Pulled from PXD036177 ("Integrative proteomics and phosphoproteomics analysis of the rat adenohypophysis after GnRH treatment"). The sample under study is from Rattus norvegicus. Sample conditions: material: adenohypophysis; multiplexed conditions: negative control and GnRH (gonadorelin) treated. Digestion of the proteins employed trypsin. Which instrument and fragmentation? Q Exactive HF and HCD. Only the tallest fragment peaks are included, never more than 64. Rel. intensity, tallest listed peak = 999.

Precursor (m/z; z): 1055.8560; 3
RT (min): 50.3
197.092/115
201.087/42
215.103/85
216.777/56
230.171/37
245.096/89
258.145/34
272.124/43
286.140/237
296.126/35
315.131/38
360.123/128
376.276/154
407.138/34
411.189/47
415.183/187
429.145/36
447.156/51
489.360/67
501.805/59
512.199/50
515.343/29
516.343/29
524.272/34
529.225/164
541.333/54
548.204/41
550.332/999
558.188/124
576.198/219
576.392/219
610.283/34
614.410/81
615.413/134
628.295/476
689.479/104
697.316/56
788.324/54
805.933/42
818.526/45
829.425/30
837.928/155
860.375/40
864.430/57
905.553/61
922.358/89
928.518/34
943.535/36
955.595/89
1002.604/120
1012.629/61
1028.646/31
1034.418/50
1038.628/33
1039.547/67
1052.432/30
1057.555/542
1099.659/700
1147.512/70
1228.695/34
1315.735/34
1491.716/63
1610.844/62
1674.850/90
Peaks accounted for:
b2-H2O	197.09
int(AE)	201.09
b2	215.10
whole tag	230.17
int(PM[Oxidation])	245.10
a3	258.15
int(AAE)	272.12
b3	286.14
int(AEN)	315.13
int(PM[Oxidation]D)	360.12
y1	376.28
int(SEPP)	411.19
b4	415.18
int(PM[Oxidation]DS)	447.16
y2	489.36
y7++	501.81
b5-NH3	512.20
int(PPSEI)	524.27
b5	529.23
y8++	550.33
int(PM[Oxidation]DSE)	576.20
y3	576.39
b6-H2O	610.28
b6	628.30
y4	689.48
b7	788.32
y13-CH4SO++	805.93
y5	818.53
y13++	837.93
y6	905.55
y7	1002.60
b9-H2O	1034.42
b9	1052.43
y8	1099.66
b10-H2O	1147.51
y9	1228.70
y10	1315.74
b13	1491.72
y13-CH4SO	1610.84
y13	1674.85
Candidate: [Acetyl]-TAAENVC[Carbamidomethyl]YTLINVPM[Oxidation]DSEPPSEISLK[TMT6plex] (99%)
Modified residues: acetylation on the N-terminus, carbamidomethylation on C7, oxidation on M15 and a TMT 6/10/11-plex tag on K26
Calculated monoisotopic mass: 3164.5460 Da
Bonds covered: 18 of 25
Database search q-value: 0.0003
From protein: Coatomer subunit beta (Copb1, P23514)
Observed mass: 3164.546 Da
Order not fixed by the main ion series: T1-A2, Y8-T9, L10-V13, P14-D16